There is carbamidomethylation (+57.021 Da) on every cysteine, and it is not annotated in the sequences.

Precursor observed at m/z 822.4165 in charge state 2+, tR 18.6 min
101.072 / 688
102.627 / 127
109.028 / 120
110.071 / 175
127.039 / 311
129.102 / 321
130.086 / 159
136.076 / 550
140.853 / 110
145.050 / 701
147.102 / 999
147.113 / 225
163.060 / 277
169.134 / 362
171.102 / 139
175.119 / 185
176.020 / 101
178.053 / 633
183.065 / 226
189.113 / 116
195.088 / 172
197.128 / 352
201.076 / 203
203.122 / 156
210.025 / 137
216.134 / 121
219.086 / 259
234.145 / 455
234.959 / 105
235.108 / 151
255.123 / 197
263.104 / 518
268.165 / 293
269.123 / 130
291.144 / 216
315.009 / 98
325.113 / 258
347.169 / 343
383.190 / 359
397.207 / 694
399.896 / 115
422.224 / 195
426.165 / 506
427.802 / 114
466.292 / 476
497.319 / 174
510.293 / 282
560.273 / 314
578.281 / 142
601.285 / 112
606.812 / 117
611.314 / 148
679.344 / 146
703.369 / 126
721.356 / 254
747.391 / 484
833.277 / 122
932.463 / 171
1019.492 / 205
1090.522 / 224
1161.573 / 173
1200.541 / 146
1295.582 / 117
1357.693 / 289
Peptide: ASQPVAASGQPEVSTSK (confidence 0.99)
Modifications: none
Chemical formula: C68H114N20O27
Calculated mass: 1642.8162 Da
Explained intensity: 24%
Cleavages seen: 9 of 16
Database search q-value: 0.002
Source protein: Uncharacterized protein (CHLRE_17g735250v5, A0A2K3CRB9)
Position in protein: 72-88
Organism: Chlamydomonas reinhardtii
Neutral mass: 1642.818 Da
Assigned peaks:
m/z 147.113: y1
m/z 234.145: y2
m/z 422.224: y4
m/z 747.391: y7
m/z 932.463: y9
m/z 1019.492: y10
m/z 1090.522: y11
m/z 1161.573: y12
m/z 1357.693: y14
m/z 679.344: y14^2
m/z 129.102: y1-H2O
m/z 130.086: y1-NH3
m/z 216.134: y2-H2O
m/z 269.123: b3-H2O
m/z 101.072: Imm-Q

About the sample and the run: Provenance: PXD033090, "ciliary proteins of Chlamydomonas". Source organism: Chlamydomonas reinhardtii. The sample: strain: 21gr (CC-1690, mt+); genotype: wild type; material: cilia. Cleaved with trypsin. Fragment spectra were generated by HCD and measured on Q Exactive HF.